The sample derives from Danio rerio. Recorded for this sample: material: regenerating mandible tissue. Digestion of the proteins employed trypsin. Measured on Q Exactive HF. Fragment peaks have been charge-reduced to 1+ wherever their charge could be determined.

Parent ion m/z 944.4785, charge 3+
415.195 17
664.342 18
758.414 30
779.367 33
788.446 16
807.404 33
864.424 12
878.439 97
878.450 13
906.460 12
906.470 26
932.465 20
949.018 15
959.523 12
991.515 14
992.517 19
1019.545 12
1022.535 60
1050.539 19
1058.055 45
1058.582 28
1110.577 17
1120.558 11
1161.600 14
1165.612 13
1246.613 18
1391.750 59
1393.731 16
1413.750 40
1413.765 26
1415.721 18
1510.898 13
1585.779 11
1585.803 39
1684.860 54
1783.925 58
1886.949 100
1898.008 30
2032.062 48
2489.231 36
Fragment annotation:
1413.750	y13
1585.803	y15
1684.860	y16
1783.925	y17
949.018	y18(2+)
1022.535	y19(2+)
1058.055	y20(2+)
2489.231	y23
1246.613	b12
Possible identities:
#1 GADVC(+57.02)DVAFLVVGDPFGATTHSDLVLR (prob. 0.90)
Mods: carbamidomethylation on C5
Chemical formula: C125H195N33O40S
Monoisotopic mass: 2830.3960 Da
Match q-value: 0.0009
Species: Danio rerio